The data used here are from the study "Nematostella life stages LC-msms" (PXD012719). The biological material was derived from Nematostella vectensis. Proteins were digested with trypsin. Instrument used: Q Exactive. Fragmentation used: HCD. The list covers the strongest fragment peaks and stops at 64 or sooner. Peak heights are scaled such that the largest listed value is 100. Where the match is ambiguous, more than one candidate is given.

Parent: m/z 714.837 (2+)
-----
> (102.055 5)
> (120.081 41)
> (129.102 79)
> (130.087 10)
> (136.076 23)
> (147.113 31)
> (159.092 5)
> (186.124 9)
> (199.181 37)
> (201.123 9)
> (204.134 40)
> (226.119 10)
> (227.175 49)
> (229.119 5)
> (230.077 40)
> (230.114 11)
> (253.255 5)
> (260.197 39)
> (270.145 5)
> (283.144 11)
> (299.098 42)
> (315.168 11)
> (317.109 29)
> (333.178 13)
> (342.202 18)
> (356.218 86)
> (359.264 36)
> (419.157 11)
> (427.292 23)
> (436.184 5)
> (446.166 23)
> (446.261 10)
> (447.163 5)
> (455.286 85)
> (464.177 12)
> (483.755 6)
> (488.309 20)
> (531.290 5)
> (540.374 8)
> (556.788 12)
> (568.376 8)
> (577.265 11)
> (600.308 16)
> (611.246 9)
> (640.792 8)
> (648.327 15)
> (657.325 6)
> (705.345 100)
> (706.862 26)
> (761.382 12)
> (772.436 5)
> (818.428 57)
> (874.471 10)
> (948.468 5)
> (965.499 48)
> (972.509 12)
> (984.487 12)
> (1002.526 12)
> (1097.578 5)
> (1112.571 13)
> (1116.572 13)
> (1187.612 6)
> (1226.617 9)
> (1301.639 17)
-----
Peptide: DNSFFIGANC[+57.0215]RK
Probability correct: 99%
Mods: carbamidomethylation on C10; Elemental formula: C61H93N19O19S; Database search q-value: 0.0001; Source protein: Uncharacterized protein (NEMVEDRAFT_v1g237598, A7SYK6)
Annotated peaks: {"120.081": "imm F", "129.102": "y1-H2O+", "130.087": "y1-NH3+", "147.113": "y1+", "230.077": "b2+", "299.098": "b3-H2O+", "317.109": "b3+", "436.184": "a4+", "446.166": "b4-H2O+", "464.177": "b4+", "556.788": "y9++", "600.308": "y10++", "611.246": "b5+", "648.327": "y5+", "657.325": "y11++", "705.345": "y6+", "818.428": "y7+", "948.468": "y8-NH3+", "965.499": "y8+", "1112.571": "y9+"}